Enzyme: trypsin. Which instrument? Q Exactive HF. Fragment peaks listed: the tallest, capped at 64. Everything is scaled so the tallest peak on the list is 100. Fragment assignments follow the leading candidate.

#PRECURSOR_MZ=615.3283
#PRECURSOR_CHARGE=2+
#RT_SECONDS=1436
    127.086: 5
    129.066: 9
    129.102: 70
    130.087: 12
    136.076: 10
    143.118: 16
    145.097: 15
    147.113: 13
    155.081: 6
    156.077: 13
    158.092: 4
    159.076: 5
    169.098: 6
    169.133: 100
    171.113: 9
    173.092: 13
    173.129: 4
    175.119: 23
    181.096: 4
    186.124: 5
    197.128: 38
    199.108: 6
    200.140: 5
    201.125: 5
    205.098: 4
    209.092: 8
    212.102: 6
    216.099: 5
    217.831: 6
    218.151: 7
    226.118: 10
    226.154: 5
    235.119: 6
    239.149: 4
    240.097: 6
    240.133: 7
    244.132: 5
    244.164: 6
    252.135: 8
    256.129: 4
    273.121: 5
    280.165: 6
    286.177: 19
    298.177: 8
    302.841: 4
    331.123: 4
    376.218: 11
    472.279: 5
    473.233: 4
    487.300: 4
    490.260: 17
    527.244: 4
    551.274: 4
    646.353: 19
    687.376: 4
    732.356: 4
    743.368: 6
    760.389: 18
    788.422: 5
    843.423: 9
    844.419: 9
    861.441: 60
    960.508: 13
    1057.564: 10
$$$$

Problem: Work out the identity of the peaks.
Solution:
y1-H2O: 129.10
y1-NH3: 130.09
a2: 145.10
y1: 147.11
b2-H2O: 155.08
b2: 173.09
y2-H2O: 200.14
y2-NH3: 201.13
y2: 218.15
b3-H2O: 252.14
int. TNG: 273.12
int. TPV-H2O: 280.17
int. TPV: 298.18
y4: 376.22
y5-NH3: 473.23
y5: 490.26
y7: 646.35
y8-NH3: 743.37
y8: 760.39
y9-H2O: 843.42
y9-NH3: 844.42
y9: 861.44
y10: 960.51
y11: 1057.56

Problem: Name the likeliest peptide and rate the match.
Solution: ATPVTNGVNGTAK
Confidence in the match: very strong, 99%